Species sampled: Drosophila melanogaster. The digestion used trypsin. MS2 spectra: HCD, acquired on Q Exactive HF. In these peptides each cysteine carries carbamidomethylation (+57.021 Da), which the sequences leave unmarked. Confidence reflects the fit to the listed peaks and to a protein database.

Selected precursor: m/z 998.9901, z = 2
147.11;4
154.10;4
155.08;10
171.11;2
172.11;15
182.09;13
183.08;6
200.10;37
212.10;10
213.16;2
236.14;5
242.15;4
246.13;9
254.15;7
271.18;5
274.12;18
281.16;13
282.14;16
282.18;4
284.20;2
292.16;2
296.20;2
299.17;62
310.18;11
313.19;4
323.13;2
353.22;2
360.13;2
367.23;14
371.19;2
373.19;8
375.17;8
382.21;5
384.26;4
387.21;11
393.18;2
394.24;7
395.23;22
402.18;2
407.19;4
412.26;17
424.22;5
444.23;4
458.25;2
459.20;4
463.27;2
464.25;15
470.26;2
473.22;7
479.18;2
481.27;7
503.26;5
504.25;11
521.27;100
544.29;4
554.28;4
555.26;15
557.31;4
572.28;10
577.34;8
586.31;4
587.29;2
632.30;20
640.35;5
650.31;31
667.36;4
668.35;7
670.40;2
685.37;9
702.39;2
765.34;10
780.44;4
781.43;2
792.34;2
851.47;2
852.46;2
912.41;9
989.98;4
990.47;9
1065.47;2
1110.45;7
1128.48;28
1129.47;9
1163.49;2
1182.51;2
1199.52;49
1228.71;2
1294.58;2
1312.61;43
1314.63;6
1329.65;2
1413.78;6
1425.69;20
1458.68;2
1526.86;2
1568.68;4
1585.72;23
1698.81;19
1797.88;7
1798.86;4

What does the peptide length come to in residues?
It has 17 residues.

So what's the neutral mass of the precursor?
Multiplying (m/z − 1.00728) by 2 gives a neutral mass of 1995.966 Da.

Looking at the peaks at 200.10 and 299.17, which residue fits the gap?
A difference of 99.07 is observed; it matches valine (V), residue mass 99.07.

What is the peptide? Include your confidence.
QAVLCILAESFDEPNYK [99%]

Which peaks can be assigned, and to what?
147.11 y1, 171.11 int. AV, 172.11 a2, 182.09 b2-H2O, 183.08 b2-NH3, 200.10 b2, 212.10 int. PN, 213.16 int. VL, 246.13 int. LC-CO, 271.18 a3, 274.12 int. LC, 281.16 b3-H2O, 282.14 b3-NH3, 284.20 int. AVL, 292.16 y2-H2O, 299.17 b3, 310.18 y2, 373.19 int. VLC, 375.17 int. PNY, 384.26 a4, 387.21 int. LCI, 394.24 b4-H2O, 395.23 b4-NH3, 407.19 y3-NH3, 412.26 b4, 424.22 y3, 444.23 int. AVLC, 479.18 int. ESFD, 503.26 y4-H2O, 504.25 y4-NH3, 521.27 y4, 544.29 a5, 554.28 b5-H2O, 555.26 b5-NH3, 572.28 b5, 632.30 y5-H2O, 650.31 y5, 667.36 b6-H2O, 668.35 b6-NH3, 685.37 b6, 765.34 y6, 780.44 b7-H2O, 781.43 b7-NH3, 851.47 b8-H2O, 852.46 b8-NH3, 912.41 y7, 989.98 parent-H2O^2, 990.47 parent-NH3^2, 1128.48 y9, 1199.52 y10, 1312.61 y11, 1329.65 b12-H2O, 1425.69 y12, 1585.72 y13, 1698.81 y14, 1797.88 y15

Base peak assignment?
The ion y4 accounts for m/z 521.27: the last 4 residues (PNYK), charge 1+.

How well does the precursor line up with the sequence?
Calculated m/z: 998.9879; error: +2.2 ppm.

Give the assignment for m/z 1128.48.
Ion: y9. m/z: 1128.48. Corresponds to the last 9 residues (ESFDEPNYK), charge 1+.

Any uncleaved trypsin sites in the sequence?
Missed sites: 0.